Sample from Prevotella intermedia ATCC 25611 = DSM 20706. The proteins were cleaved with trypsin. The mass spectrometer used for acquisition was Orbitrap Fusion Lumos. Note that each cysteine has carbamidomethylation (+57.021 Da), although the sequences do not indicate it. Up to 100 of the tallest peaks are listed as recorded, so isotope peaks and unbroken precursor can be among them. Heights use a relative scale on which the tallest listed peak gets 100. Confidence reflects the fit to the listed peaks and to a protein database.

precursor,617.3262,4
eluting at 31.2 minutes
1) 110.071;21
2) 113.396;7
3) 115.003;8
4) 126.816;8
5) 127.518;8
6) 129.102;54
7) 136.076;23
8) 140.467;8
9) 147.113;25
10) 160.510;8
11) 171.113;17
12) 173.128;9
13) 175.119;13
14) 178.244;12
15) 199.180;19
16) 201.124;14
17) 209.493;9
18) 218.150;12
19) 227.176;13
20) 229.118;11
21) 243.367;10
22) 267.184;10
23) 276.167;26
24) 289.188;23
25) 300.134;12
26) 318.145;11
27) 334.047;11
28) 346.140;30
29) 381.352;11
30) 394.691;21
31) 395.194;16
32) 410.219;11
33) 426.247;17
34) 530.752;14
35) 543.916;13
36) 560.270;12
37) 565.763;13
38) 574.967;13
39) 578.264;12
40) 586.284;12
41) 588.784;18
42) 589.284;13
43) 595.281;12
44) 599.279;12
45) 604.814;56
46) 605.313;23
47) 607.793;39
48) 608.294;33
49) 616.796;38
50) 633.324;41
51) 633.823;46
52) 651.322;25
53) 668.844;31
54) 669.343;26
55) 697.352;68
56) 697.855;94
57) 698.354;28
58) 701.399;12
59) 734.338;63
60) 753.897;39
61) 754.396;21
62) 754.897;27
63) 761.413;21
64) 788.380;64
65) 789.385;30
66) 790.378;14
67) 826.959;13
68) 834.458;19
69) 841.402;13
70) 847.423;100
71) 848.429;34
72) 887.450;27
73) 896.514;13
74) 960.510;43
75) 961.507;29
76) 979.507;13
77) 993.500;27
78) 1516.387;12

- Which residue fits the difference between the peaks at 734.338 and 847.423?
  The interval measures 113.085 and matches leucine or isoleucine (L/I), residue mass 113.084.

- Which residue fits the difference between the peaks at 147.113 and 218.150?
  Gap of 71.037 observed, consistent with residue mass 71.037 for alanine (A).

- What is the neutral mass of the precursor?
  Taking the proton mass 1.00728 off the m/z and then multiplying by 4 gives 2465.276 Da.

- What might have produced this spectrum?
  1. M[+15.9949]EKTDLIIIGAGPGGYHTAVHAAK (secure, 99%)

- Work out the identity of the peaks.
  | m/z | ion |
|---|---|
| 147.113 | y1 |
| 218.150 | y2 |
| 289.188 | y3 |
| 426.247 | y4 |
| 834.458 | y8 |
| 604.814 | y12(2+) |
| 633.324 | y13(2+) |
| 668.844 | y14(2+) |
| 697.352 | y15(2+) |
| 753.897 | y16(2+) |
| 734.338 | b6 |
| 847.423 | b7 |
| 960.510 | b8 |
| 129.102 | y1-18 |
| 201.124 | y2-17 |
| 979.507 | y9-18 |
| 896.514 | b8-64 |
| 110.071 | immonium H |
| 136.076 | immonium Y |
| 605.313 | y12(2+)+i |
| 633.823 | y13(2+)+i |
| 669.343 | y14(2+)+i |
| 697.855 | y15(2+)+i |
| 698.354 | y15(2+)+2i |
| 754.396 | y16(2+)+i |
| 754.897 | y16(2+)+2i |
| 848.429 | b7+i |
| 961.507 | b8+i |